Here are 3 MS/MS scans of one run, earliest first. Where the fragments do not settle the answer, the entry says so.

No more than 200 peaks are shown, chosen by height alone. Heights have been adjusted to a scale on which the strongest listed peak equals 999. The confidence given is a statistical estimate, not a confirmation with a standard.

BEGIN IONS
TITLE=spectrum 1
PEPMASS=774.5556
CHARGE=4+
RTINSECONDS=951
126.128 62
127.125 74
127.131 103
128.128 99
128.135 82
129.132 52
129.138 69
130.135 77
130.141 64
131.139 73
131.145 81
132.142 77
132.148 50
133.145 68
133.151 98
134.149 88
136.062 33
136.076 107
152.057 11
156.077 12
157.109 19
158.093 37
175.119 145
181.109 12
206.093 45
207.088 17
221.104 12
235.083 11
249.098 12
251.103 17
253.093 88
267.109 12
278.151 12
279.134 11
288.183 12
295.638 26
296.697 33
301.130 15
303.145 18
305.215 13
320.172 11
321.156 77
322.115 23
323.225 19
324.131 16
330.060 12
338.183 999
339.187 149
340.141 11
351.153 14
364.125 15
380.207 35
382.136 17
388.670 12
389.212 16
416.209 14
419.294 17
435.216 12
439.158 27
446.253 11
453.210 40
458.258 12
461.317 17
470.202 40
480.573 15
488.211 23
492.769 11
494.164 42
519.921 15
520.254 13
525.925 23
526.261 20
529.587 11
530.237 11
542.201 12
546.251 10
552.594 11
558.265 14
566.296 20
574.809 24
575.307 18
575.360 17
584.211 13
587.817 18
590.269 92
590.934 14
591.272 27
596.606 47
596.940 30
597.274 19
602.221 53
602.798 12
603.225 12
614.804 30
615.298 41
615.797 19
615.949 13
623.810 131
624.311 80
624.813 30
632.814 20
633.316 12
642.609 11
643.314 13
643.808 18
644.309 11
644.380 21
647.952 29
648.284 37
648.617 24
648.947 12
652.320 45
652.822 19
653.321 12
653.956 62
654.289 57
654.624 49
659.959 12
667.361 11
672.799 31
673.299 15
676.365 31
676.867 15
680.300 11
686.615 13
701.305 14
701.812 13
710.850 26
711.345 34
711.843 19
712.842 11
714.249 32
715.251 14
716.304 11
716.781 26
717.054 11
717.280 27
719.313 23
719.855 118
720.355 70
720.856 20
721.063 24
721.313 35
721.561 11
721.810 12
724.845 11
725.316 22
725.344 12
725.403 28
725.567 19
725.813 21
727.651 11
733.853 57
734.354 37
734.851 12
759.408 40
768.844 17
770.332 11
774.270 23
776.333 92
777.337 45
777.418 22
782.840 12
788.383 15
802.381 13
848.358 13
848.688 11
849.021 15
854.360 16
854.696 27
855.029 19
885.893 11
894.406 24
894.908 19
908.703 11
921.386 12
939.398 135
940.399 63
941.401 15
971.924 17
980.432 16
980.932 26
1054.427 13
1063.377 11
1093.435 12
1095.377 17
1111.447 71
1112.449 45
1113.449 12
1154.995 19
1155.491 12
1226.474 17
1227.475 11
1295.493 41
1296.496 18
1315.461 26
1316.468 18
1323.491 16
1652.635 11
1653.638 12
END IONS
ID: [TMTpro]-RNS[Phospho]DRSEDGYHS[Phospho]DGDYGEHDYR picked at isotope +1
How sure: 0.50
Runners-up: [TMTpro]-RNSDRS[Phospho]EDGYHS[Phospho]DGDYGEHDYR picked at isotope +1, 0.50
Positional isomers that this scan does not fully resolve.
Identified fragments for the first candidate: 126.128 = reporter ion | 127.125 = reporter ion | 127.131 = reporter ion | 128.128 = reporter ion | 128.135 = reporter ion | 129.132 = reporter ion | 129.138 = reporter ion | 130.135 = reporter ion | 130.141 = reporter ion | 131.139 = reporter ion | 131.145 = reporter ion | 132.142 = reporter ion | 132.148 = reporter ion | 133.145 = reporter ion | 133.151 = reporter ion | 134.149 = reporter ion | 136.076 = immonium Y | 157.109 = y1-H2O | 158.093 = y1-NH3 | 175.119 = y1 | 249.098 = internal-EH-H2O | 253.093 = internal-HD | 267.109 = internal-EH | 288.183 = b2++ | 295.638 = y4++ | 301.130 = internal-YH | 305.215 = intact tag | 320.172 = y2-H2O | 321.156 = y2-NH3 | 324.131 = internal-GEH | 338.183 = y2 | 339.187 = y2 iso1 | 351.153 = y5-H2O++ | 364.125 = internal-EHD-H2O | 380.207 = b4-H3PO4++ | 382.136 = internal-EHD | 388.670 = y6++ | 439.158 = internal-GEHD | 453.210 = y3 | 458.258 = b5-H3PO4++ | 461.317 = b1 | 470.202 = y7++ | 488.211 = internal-DRSE | 566.296 = b7-H3PO4++ | 575.360 = b2 | 584.211 = y14+++ | 590.269 = y4 | 591.272 = y4 iso1 | 623.810 = b8-H3PO4++ | 624.311 = b8-H3PO4++ iso1 | 624.813 = b8-H3PO4++ iso2 | 644.380 = b3-H3PO4 | 652.320 = b9-H3PO4++ | 652.822 = b9-H3PO4++ iso1 | 653.321 = b9-H3PO4++ iso2 | 672.799 = b8++ | 673.299 = b8++ iso1 | 701.305 = b9++ | 701.812 = b9++ iso1 | 716.781 = y12-H3PO4++ | 717.280 = y12-H3PO4++ iso1 | 719.313 = y5 | 733.853 = b10-H3PO4++ | 734.354 = b10-H3PO4++ iso1 | 734.851 = b10-H3PO4++ iso2 | 759.408 = b4-H3PO4 | 776.333 = y6 | 777.337 = y6 iso1 | 782.840 = b10++ | 802.381 = b11-H3PO4++ | 921.386 = y7-H2O | 939.398 = y7 | 940.399 = y7 iso1 | 941.401 = y7 iso2 | 1054.427 = y8 | 1093.435 = y9-H2O | 1111.447 = y9 | 1112.449 = y9 iso1 | 1113.449 = y9 iso2 | 1226.474 = y10 | 1227.475 = y10 iso1 | 1295.493 = y11-H3PO4 | 1296.496 = y11-H3PO4 iso1 | 1652.635 = y14-H3PO4 | 1653.638 = y14-H3PO4 iso1

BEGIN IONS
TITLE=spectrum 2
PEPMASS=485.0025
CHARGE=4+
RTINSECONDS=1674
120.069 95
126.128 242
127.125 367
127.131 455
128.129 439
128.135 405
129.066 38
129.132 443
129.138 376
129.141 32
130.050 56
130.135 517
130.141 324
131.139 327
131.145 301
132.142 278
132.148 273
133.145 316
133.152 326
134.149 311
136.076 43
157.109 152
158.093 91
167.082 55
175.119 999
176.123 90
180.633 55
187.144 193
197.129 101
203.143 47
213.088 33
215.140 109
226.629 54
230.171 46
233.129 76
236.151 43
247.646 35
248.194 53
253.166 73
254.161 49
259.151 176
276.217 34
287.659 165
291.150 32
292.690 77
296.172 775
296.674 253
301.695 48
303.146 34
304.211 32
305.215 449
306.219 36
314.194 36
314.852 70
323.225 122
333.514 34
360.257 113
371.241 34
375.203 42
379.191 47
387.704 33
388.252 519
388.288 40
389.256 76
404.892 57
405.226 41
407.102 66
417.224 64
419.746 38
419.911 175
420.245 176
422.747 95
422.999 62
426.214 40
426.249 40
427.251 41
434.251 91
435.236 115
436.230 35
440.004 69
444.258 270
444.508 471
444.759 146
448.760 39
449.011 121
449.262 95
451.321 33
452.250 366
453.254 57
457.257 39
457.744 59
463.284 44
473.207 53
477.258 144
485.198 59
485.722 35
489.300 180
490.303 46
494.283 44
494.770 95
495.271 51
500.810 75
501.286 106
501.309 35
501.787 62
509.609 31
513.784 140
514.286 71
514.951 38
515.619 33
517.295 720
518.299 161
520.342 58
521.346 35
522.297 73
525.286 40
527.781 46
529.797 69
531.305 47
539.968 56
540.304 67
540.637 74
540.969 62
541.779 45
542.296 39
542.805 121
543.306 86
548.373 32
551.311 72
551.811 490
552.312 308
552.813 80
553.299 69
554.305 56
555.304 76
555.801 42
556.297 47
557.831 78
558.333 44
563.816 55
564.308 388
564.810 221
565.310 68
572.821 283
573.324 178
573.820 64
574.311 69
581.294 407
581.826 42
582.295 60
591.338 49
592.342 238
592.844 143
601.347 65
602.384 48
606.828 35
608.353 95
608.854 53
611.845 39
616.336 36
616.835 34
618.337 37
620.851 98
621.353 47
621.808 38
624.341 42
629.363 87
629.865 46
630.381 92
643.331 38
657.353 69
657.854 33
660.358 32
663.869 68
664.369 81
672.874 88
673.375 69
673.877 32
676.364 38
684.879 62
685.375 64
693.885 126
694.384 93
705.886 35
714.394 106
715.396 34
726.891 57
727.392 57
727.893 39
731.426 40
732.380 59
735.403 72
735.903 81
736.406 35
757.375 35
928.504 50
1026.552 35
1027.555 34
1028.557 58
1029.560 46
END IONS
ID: [TMTpro]-M[Oxidation]EITIRNS[Phospho]PYRR picked at isotope +1
How sure: 0.70
Runners-up: [TMTpro]-M[Oxidation]EIT[Phospho]IRNSPYRR picked at isotope +1, 0.20
Positional isomers that this scan does not fully resolve.
Identified fragments for the first candidate: 126.128 = reporter ion | 127.125 = reporter ion | 127.131 = reporter ion | 128.129 = reporter ion | 128.135 = reporter ion | 129.132 = reporter ion | 129.138 = reporter ion | 129.141 = reporter ion | 130.135 = reporter ion | 130.141 = reporter ion | 131.139 = reporter ion | 131.145 = reporter ion | 132.142 = reporter ion | 132.148 = reporter ion | 133.145 = reporter ion | 133.152 = reporter ion | 134.149 = reporter ion | 136.076 = immonium Y | 157.109 = y1-H2O | 158.093 = y1-NH3 | 175.119 = y1 | 176.123 = y1 iso1 | 247.646 = y3++ | 287.659 = y4-NH3++ | 296.172 = y4++ | 296.674 = y4++ iso1 | 305.215 = intact tag | 306.219 = intact tag iso1 | 314.194 = y2-NH3 | 371.241 = internal-TIR | 387.704 = y6-H3PO4++ | 417.224 = internal-PYR | 452.250 = b1 | 453.254 = b1 iso1 | 477.258 = y3-NH3 | 494.283 = y3 | 517.295 = b2-CH4SO | 518.299 = b2-CH4SO iso1 | 522.297 = y8-H3PO4++ | 553.299 = a2 | 554.305 = a2 iso1 | 572.821 = y9-H3PO4++ | 573.324 = y4-H2O | 574.311 = y4-NH3 | 581.294 = b2 | 582.295 = b2 iso1 | 591.338 = y4 | 592.342 = y4 iso1 | 621.808 = y9++ | 624.341 = b8-H3PO4++ | 629.363 = y10-H3PO4++ | 629.865 = y10-H3PO4++ iso1 | 630.381 = b3-CH4SO | 660.358 = y5-H3PO4 | 672.874 = b9-H3PO4++ | 673.375 = b9-H3PO4++ iso1 | 673.877 = b9-H3PO4++ iso2 | 676.364 = b3-H2O | 693.885 = y11-H3PO4++ | 694.384 = y11-H3PO4++ iso1 | 731.426 = b4-CH4SO

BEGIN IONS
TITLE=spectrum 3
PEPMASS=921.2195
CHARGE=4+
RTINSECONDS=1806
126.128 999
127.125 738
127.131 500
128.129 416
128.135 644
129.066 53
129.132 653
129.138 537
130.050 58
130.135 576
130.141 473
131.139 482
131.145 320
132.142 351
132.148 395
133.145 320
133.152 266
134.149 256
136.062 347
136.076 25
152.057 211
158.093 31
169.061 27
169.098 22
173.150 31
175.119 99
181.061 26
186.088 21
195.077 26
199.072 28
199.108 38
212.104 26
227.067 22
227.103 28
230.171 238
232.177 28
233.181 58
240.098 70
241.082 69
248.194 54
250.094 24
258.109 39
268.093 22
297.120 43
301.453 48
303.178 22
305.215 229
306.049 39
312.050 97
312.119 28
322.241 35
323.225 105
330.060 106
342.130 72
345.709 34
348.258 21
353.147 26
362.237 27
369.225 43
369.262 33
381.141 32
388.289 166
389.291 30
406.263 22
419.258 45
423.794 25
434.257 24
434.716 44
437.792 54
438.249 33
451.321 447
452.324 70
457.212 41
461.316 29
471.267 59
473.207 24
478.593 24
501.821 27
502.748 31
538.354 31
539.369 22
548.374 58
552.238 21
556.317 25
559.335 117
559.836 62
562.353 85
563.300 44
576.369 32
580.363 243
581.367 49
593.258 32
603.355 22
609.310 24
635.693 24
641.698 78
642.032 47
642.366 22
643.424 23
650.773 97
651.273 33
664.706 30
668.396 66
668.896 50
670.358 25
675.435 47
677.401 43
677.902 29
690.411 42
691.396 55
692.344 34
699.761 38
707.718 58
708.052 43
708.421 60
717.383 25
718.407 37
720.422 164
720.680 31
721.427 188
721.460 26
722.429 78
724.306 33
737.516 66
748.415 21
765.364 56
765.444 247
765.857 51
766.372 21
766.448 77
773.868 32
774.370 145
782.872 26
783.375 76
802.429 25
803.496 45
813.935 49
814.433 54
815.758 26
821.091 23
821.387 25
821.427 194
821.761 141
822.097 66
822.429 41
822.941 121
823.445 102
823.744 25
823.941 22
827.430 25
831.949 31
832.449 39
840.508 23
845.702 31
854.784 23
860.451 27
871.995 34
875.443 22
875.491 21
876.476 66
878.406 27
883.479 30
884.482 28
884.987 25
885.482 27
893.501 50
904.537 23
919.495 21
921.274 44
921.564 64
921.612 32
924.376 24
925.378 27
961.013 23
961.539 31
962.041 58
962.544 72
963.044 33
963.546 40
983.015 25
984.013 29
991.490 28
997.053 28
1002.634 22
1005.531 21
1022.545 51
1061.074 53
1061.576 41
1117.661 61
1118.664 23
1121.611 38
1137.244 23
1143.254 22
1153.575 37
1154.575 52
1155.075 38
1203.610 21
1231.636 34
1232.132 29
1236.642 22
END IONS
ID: [TMTpro]-K[TMTpro]HQDEK[TMTpro]EDS[Phospho]EPEDVEQGQEK[TMTpro] picked at isotope +1
How sure: 0.99
Elemental formula: C128[13C]28H251N32[15N]8O58P; Share of listed intensity explained: 62%
Identified fragments: 126.128 = reporter ion | 127.125 = reporter ion | 127.131 = reporter ion | 128.129 = reporter ion | 128.135 = reporter ion | 129.132 = reporter ion | 129.138 = reporter ion | 130.135 = reporter ion | 130.141 = reporter ion | 131.139 = reporter ion | 131.145 = reporter ion | 132.142 = reporter ion | 132.148 = reporter ion | 133.145 = reporter ion | 133.152 = reporter ion | 134.149 = reporter ion | 305.215 = intact tag | 342.130 = internal-PED | 345.709 = y3-H2O++ | 369.262 = b1++ | 437.792 = b2++ | 438.249 = y5-H2O++ | 451.321 = y1 | 452.324 = y1 iso1 | 501.821 = b3++ | 559.335 = b4++ | 559.836 = b4++ iso1 | 562.353 = y2-H2O | 580.363 = y2 | 581.367 = y2 iso1 | 603.355 = b7+++ | 641.698 = b8+++ | 642.032 = b8+++ iso1 | 642.366 = b8+++ iso2 | 690.411 = y3-H2O | 691.396 = y3-NH3 | 708.421 = y3 | 737.516 = b1 | 748.415 = y4-NH3 | 765.444 = y4 | 766.448 = y4 iso1 | 875.491 = y5-H2O | 876.476 = y5-NH3 | 893.501 = y5 | 904.537 = b7++ | 962.041 = b8++ | 962.544 = b8++ iso1 | 963.044 = b8++ iso2 | 963.546 = b8++ iso3 | 1002.634 = b3 | 1022.545 = y6 | 1061.074 = b10-H3PO4++ | 1061.576 = b10-H3PO4++ iso1 | 1117.661 = b4 | 1118.664 = b4 iso1 | 1121.611 = y7 | 1231.636 = b13-H3PO4++ | 1232.132 = b13-H3PO4++ iso1 | 1236.642 = y8

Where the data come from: Sample species: Mus musculus. The study looks for mechanisms of therapeutic escape in CRLF2-rearranged Ph-like acute lymphoblastic leukemia patient-derived xenografts treated in vivo with the JAK inhibitor ruxolitinib. Leukemia cells harvested at five treatment timepoints from two xenograft models were combined in one TMT16 phosphoproteomics pool. The pool was fractionated, and each run is one fraction. The sample: run type: fraction series; material: leukemia cells from xenograft; health: CRLF2-rearranged Ph-like B-cell acute lymphoblastic leukemia; treatment: ruxolitinib in vivo; extract: TiO2 phosphopeptide enrichment; mixed channels: ruxolitinib 0, 3, 7, 28, 56 days in two xenograft models; fraction: 3. The protease used was trypsin. Precursors were fragmented using HCD; instrument: Q Exactive HF.